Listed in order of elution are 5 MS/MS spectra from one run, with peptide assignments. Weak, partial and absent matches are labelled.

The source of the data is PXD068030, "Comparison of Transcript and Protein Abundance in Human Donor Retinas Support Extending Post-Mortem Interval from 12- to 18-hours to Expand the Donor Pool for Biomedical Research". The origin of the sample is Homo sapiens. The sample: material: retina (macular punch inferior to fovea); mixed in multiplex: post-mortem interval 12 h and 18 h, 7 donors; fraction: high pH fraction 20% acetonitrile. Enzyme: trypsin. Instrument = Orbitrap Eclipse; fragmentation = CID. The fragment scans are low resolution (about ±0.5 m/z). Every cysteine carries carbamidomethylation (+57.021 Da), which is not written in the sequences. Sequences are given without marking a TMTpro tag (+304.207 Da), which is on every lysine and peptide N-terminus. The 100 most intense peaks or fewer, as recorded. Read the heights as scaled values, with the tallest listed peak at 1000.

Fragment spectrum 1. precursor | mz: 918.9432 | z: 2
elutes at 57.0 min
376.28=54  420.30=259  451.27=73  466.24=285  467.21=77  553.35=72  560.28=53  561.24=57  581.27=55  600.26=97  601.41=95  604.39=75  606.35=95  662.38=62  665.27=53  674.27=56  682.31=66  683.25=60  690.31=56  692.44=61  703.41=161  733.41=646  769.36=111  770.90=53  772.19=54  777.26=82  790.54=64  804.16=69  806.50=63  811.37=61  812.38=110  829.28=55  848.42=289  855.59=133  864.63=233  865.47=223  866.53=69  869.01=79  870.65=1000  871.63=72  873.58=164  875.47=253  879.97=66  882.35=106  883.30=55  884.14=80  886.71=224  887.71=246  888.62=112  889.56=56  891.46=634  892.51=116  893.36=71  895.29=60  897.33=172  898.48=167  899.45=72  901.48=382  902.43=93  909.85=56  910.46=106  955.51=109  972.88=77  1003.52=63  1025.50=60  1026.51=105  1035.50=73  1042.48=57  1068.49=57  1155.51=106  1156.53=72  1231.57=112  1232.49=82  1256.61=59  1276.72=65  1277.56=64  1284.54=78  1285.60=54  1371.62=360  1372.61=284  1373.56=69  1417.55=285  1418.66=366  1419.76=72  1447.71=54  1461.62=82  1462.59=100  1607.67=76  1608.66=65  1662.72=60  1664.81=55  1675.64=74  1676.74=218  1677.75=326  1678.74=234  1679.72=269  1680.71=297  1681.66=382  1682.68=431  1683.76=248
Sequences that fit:
1. AFCETLEETNYR 90%
PTMs: only the fixed ones; Monoisotopic mass: 1835.8685 Da; Explained intensity: 8%; Cleavages seen: 6 of 11; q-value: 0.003
What each peak is:
  376.28 b1
  553.35 y4
  682.31 y5
  811.37 y6
  812.38 b4
  895.29 b5-H2O
  1025.50 y8
  1026.51 b6
  1155.51 b7
  1156.53 b7 13C
  1256.61 a8
  1284.54 b8
  1285.60 b8 13C
  1461.62 y11
  1662.72 b11

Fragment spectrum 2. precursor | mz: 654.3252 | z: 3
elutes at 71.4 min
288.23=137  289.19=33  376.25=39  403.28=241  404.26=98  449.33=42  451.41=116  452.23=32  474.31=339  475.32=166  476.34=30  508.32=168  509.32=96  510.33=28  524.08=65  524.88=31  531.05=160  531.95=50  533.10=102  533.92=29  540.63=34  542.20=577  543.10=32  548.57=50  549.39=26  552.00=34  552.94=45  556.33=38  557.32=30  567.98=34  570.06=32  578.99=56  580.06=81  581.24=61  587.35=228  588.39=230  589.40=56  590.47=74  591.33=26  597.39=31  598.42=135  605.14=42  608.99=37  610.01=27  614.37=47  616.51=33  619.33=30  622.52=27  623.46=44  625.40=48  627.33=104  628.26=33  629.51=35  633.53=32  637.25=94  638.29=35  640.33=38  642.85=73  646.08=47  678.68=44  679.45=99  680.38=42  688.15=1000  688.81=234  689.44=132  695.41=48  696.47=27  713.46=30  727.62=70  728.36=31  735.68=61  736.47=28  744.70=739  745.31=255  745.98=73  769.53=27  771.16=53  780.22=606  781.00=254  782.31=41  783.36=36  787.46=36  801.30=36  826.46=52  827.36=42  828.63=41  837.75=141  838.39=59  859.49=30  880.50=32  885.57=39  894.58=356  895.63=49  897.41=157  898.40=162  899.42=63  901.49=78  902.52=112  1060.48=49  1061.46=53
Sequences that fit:
1. AGFDSDYDQALADIR 99%
PTMs: only the fixed ones; Monoisotopic mass: 1959.9499 Da; Explained intensity: 43%; Cleavages seen: 9 of 14; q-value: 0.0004
What each peak is:
  288.23 y2
  376.25 b1
  403.28 y3
  451.41 y8^2
  474.31 y4
  531.05 b7^2
  533.10 y9^2
  587.35 y5
  588.39 b8^2
  688.15 b10^2
  695.41 b4
  696.47 b4 13C
  744.70 b11^2
  780.22 b12^2
  837.75 b13^2
  897.41 b6
  901.49 y8
  1060.48 b7

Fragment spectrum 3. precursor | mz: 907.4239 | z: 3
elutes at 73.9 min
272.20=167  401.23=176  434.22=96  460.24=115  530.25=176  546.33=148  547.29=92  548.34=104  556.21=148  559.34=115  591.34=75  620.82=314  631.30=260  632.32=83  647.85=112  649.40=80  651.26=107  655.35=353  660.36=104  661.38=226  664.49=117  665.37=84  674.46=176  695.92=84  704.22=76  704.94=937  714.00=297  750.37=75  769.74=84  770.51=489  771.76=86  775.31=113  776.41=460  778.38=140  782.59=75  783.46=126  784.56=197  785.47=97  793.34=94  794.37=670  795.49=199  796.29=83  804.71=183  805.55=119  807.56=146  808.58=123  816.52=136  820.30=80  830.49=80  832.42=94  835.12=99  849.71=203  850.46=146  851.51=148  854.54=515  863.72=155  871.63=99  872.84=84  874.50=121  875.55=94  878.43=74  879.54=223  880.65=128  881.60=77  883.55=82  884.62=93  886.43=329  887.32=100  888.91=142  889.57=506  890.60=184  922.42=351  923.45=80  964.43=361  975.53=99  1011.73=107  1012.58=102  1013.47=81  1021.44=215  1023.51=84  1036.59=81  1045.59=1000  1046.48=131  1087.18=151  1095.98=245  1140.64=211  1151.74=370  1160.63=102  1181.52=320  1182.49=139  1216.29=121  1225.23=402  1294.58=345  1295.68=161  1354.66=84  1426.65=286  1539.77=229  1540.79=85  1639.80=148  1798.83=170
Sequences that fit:
1. GDMDQIM[Oxidation]ESVLCVQYTEEPR 95%
2. GDM[Oxidation]DQIMESVLCVQYTEEPR 5%
PTMs: oxidation on M7; Monoisotopic mass: 2719.2464 Da; Explained intensity: 50%; Cleavages seen: 12 of 19; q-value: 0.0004
What each peak is (best match):
  272.20 y2
  401.23 y3
  530.25 y4
  620.82 b8^2
  631.30 y5
  632.32 y5 13C
  647.85 y10^2
  704.94 b10-H2O^2
  714.00 b10^2
  770.51 b11^2
  794.37 y6
  795.49 y6 13C
  850.46 b12^2
  851.51 b5
  922.42 y7
  923.45 y7 13C
  964.43 b6
  1021.44 y8
  1036.59 b15-H2O^2
  1045.59 b15^2
  1087.18 b16-H2O^2
  1095.98 b16^2
  1151.74 b17-H2O^2
  1160.63 b17^2
  1181.52 y9
  1182.49 y9 13C
  1225.23 b18^2
  1294.58 y10
  1295.68 y10 13C
  1426.65 b10
  1539.77 b11
  1540.79 b11 13C
  1798.83 b13

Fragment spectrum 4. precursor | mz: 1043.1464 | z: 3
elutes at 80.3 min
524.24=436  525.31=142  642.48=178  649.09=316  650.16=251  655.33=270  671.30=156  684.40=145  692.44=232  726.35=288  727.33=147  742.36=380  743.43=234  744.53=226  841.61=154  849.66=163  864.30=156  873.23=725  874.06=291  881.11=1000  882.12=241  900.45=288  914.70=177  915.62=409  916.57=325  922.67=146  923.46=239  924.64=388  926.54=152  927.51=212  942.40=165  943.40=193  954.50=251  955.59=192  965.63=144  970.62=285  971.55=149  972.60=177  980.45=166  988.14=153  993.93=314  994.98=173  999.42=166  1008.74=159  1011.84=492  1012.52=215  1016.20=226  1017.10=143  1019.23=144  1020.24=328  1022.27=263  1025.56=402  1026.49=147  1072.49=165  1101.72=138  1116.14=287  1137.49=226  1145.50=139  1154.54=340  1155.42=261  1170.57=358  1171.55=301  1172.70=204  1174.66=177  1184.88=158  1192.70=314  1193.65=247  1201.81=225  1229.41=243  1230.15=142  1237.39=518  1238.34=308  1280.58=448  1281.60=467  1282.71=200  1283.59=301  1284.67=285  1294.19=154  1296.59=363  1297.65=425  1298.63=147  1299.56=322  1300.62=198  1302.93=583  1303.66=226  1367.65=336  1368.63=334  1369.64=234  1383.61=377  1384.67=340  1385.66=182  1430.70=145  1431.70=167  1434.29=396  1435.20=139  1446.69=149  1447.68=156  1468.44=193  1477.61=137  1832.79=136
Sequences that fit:
1. SEQSSM[Oxidation]SIEFGQESPEQSLAMDFSR 55%
2. SEQSSMSIEFGQESPEQSLAM[Oxidation]DFSR 45%
What each peak is (best match):
  524.24 y4
  525.31 y4 13C
  655.33 y5
  684.40 y12^2
  726.35 y6
  727.33 y6 13C
  841.61 y15^2
  881.11 b13^2
  924.64 b14^2
  926.54 y8
  942.40 a6
  1101.72 b17^2
  1145.50 b18^2
  1170.57 b8
  1171.55 b8 13C
  1192.70 b19-H2O^2
  1201.81 b19^2
  1237.39 b20^2
  1280.58 y11
  1281.60 b9-H2O
  1282.71 b9-H2O 13C
  1299.56 b9
  1300.62 b9 13C
  1302.93 b21^2
  1367.65 y12
  1446.69 b10
  1447.68 b10 13C
  1477.61 b24^2

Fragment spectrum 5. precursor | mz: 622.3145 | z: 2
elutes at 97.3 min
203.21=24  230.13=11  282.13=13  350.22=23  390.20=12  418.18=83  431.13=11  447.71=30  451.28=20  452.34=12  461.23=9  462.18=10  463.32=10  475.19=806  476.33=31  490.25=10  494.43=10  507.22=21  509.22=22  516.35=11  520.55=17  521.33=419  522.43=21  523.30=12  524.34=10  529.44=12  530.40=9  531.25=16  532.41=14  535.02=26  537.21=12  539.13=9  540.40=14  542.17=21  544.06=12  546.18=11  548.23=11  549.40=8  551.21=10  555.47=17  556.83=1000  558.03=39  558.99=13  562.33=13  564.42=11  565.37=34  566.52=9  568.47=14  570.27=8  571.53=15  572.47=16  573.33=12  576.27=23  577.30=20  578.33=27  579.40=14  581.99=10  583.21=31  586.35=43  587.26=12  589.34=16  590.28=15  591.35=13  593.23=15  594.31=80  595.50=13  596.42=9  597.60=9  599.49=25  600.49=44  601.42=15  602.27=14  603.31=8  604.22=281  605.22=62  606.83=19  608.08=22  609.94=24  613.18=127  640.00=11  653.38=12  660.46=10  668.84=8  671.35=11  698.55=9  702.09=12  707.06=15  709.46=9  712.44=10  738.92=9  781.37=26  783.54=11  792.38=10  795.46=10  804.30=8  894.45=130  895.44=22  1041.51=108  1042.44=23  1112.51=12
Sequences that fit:
1. DDDMLFAL 90%
PTMs: only the fixed ones; Monoisotopic mass: 1242.6127 Da; Explained intensity: 14%; Cleavages seen: 4 of 7; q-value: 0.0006
What each peak is:
  203.21 y2
  350.22 y3
  507.22 a2
  576.27 y5-H2O
  594.31 y5
  595.50 y5 13C
  613.18 precursor-H2O^2
  781.37 b4
  894.45 b5
  895.44 b5 13C
  1041.51 b6
  1042.44 b6 13C